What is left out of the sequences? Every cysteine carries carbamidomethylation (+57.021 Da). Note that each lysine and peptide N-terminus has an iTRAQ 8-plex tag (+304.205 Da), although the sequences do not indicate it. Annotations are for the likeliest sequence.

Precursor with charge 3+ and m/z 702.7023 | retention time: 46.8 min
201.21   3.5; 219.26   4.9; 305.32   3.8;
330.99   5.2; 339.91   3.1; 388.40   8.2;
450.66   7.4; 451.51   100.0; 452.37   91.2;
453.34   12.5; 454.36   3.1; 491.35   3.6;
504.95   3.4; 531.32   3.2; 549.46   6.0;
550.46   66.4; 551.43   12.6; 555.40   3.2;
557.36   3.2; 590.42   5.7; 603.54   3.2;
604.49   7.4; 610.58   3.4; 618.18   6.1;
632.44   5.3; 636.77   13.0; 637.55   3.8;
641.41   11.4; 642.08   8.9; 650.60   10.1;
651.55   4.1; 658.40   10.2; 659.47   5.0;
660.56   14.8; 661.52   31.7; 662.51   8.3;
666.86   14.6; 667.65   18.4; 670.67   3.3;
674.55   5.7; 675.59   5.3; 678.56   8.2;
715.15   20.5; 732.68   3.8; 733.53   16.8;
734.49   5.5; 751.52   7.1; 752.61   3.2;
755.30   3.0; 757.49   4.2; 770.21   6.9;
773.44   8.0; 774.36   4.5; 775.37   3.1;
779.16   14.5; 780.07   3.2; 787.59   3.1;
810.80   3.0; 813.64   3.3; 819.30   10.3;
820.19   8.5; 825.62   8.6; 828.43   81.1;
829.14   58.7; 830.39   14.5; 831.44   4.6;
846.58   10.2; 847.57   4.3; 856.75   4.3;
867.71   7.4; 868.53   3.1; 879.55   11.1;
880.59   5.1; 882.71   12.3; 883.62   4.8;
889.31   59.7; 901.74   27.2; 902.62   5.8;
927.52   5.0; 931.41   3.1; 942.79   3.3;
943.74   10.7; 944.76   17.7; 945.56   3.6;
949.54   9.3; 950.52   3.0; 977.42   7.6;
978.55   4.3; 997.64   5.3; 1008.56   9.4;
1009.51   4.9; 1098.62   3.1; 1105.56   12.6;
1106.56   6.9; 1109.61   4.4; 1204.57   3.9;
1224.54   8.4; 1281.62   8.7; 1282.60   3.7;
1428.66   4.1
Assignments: {"451.51": "y_1 +K", "550.46": "y_2 +V", "678.56": "y_3 +Q", "825.62": "y_4 +F", "882.71": "y_5 +G", "997.64": "y_6 +D", "1098.62": "y_7 +T", "549.46": "b_2 +M[Oxidation]P", "650.60": "b_3 +T", "751.52": "b_4 +T", "879.55": "b_5 +Q", "1008.56": "b_6 +E", "504.95": "b_6²⁺", "1109.61": "b_7 +T", "555.40": "b_7²⁺", "1224.54": "b_8 +D", "1281.62": "b_9 +G", "641.41": "b_9²⁺", "715.15": "b_10²⁺ +F", "779.16": "b_11²⁺ +Q", "660.56": "y_3-H2O", "661.52": "y_3-NH3", "733.53": "b_4-H2O", "828.43": "b_12²⁺ or y_12²⁺", "551.43": "y_2 M+1", "651.55": "b_3 M+1", "662.51": "y_3-NH3 M+1", "734.49": "b_4-H2O M+1", "752.61": "b_4 M+1", "880.59": "b_5 M+1", "883.62": "y_5 M+1", "1009.51": "b_6 M+1", "1282.60": "b_9 M+1"}
Proposed sequence: M[Oxidation]PTTQETDGFQVK
Match probability: 99%
Molecular formula: C77[13C]14H148N22[15N]2O30S
Monoisotopic mass: 2105.0924 Da
Mass error: -3.5 ppm
Bonds covered: 11 of 12
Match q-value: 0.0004
From protein: SWI/SNF-related matrix-associated actin-dependent regulator of chromatin subfamily D member 2 (Smarcd2, O54772)

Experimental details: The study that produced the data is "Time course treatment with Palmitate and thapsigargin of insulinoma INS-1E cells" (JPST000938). The sample under study is from Rattus rattus. Sample details: material: INS-1E insulinoma cells; strain: INS-1E. Protein cleavage by trypsin. The instrument in this experiment was LTQ Orbitrap Velos; ions were fragmented by CID. Fragments were measured at unit resolution, so match them within 0.5 m/z.